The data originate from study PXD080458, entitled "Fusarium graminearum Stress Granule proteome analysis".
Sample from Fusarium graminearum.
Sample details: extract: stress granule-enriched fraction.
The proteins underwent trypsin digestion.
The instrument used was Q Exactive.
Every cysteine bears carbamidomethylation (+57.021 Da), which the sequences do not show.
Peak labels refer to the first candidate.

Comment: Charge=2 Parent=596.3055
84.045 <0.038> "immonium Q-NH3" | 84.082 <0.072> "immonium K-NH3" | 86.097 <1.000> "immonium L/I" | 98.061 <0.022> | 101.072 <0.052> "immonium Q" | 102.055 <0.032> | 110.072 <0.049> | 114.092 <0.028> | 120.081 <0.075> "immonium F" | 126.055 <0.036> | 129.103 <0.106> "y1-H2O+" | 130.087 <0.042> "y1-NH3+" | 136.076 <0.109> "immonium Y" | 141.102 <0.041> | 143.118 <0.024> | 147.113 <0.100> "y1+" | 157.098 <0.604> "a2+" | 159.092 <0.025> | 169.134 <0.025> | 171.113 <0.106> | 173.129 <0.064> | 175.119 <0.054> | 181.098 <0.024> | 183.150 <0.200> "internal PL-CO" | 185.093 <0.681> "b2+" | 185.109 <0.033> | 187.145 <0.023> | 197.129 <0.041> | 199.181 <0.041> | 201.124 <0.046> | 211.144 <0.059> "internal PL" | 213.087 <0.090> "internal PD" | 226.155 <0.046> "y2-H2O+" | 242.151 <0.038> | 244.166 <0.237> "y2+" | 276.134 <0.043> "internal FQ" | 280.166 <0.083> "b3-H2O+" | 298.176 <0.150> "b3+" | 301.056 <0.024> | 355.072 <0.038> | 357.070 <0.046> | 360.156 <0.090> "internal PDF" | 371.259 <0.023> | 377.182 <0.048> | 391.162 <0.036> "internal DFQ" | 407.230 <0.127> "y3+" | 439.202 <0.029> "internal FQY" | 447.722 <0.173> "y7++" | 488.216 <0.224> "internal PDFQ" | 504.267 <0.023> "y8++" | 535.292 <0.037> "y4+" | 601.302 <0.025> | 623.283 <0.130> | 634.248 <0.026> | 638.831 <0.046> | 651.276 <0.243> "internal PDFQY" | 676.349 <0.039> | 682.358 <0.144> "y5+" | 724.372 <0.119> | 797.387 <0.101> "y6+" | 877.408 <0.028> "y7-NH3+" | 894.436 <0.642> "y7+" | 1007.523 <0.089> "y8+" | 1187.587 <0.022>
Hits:
1. SPLPDFQYPK: 0.99
Chemical formula: C57H82N12O16
Theoretical neutral mass: 1190.5972 Da
Share of listed intensity explained: 81%
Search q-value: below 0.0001
Protein: 2,3-bisphosphoglycerate-independent phosphoglycerate mutase (FUG_LOCUS356017, A0A4E9DVD8)
Position in protein: 703-712
Organism: Gibberella zeae
Precursor neutral mass: 1190.596 Da
Residues the ladder does not order: S1-P2